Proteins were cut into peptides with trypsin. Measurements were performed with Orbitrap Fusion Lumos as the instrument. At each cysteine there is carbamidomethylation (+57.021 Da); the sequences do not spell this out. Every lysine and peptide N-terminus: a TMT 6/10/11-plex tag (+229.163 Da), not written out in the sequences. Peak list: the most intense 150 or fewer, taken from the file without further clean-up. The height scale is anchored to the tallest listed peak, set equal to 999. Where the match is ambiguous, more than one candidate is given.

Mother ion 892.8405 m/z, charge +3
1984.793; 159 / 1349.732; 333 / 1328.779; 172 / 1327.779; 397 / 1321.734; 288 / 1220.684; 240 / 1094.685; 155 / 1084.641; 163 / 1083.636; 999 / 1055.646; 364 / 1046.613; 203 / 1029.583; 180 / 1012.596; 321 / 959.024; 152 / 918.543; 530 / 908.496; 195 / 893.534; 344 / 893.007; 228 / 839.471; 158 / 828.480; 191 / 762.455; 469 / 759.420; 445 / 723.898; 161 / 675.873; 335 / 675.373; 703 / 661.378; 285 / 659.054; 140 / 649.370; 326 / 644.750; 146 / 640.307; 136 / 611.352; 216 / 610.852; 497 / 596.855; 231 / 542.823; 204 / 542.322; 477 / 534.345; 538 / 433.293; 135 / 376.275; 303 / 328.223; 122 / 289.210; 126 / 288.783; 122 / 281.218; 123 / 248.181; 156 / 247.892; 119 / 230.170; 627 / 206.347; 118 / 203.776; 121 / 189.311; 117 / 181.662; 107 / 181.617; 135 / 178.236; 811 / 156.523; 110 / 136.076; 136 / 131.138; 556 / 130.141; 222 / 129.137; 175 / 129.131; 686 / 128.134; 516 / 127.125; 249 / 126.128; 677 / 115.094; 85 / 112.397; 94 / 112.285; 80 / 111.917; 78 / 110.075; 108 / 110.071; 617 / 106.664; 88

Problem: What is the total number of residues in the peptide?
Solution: Peptide length = 21 residues.

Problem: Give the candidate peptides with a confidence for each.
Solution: RLEAELAAHEPAIQGVLDTGK
Confidence in the match: 0.99

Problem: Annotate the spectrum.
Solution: b8+ = 1083.64; b10++ = 675.37; reporter ion = 129.13; reporter ion = 126.13; intact tag = 230.17; immonium H = 110.07; reporter ion = 131.14; y3+ = 534.35; y7+ = 918.54; reporter ion = 128.13; b9++ = 610.85; b8++ = 542.32; y5+ = 762.46; b12++ = 759.42; y11+ = 1327.78; a8+ = 1055.65; b10++ 13C = 675.87; b10+ = 1349.73; y4+ = 649.37; b7+ = 1012.60; y1+ = 376.28; a10+ = 1321.73; reporter ion = 127.13; b9+ = 1220.68; reporter ion = 130.14; b9++ 13C = 611.35; b8++ 13C = 542.82; y8+ = 1046.61; b15++ = 908.50; b5+ = 828.48; y8-NH3+ = 1029.58; reporter ion = 129.14; y11+ 13C = 1328.78; b8+ 13C = 1084.64; b11++ = 723.90; y2+ = 433.29

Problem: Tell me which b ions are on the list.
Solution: b5, b7, b8, b9, b10, b11, b12 and b15.

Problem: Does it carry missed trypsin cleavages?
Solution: Total missed: 1 (after R1).